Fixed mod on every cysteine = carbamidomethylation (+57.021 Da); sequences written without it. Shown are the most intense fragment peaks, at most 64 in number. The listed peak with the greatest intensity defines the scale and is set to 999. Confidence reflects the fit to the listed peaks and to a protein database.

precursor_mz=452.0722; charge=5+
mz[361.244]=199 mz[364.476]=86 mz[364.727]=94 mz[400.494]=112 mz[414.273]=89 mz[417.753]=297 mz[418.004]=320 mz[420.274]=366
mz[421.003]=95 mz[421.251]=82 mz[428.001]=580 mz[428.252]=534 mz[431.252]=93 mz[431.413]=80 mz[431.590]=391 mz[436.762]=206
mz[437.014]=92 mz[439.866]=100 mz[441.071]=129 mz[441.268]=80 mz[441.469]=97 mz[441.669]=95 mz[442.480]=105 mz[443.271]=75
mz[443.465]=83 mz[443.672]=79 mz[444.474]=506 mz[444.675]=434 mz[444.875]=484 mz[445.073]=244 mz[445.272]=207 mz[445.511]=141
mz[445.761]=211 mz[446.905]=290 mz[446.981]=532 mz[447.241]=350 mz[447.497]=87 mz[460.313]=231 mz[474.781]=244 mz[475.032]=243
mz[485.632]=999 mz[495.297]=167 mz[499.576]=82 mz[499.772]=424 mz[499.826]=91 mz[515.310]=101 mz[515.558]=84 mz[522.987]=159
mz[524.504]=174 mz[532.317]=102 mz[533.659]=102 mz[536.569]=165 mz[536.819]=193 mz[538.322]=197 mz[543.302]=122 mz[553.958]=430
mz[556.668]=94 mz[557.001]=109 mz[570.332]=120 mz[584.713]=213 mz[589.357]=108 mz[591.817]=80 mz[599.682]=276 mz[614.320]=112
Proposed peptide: AKNKERAAEKKKAITEVTKL
How sure: 90%
Intensity explained: 15%; Bond coverage: 5 of 19; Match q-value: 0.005; From protein: rRNA processing protein EBP2 (CHLRE_07g351750v5, A8IU94); Protein positions: 168-187; Neutral mass: 2255.325 Da; Order taken from the database: A1-E9, K10-I14, T18-L20
What each peak is: y3 = 361.244, y11 3+ = 420.274, y4 = 460.313, b9 2+ = 499.772, b14 3+ = 522.987, b15 3+ = 556.668, b15 3+ M+1 = 557.001, y5 = 589.357, b16 3+ = 599.682

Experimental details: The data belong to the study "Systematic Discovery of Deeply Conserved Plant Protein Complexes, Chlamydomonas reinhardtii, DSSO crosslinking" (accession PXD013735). The specimen is from Chlamydomonas reinhardtii. Co-fractionation and crosslinking mass spectrometry to discover conserved protein complexes in Chlamydomonas reinhardtii. A native cell extract was separated by size exclusion chromatography. Each fraction was crosslinked with DSSO and digested with trypsin or chymotrypsin, and each digest was run twice. Native lysate fractionated on BioSep SEC-s-4000; fractions crosslinked with 0.5 mM DSSO for 1 h, ultrafiltered, reduced/alkylated, digested with trypsin or chymotrypsin, C18 desalted; Orbitrap Fusion Lumos, 135 min data-dependent MS2 (CID) and MS3 (HCD) crosslink method. Conditions of this sample: run type: fraction series; strain: UTEX 90; material: whole-cell native extract; treatment: DSSO crosslinking (0.5 mM, 1 hour); extract: size exclusion chromatography fraction of native extract; fraction: SEC fraction 15. Digest: chymotrypsin. Which instrument and fragmentation? Orbitrap Fusion Lumos and CID.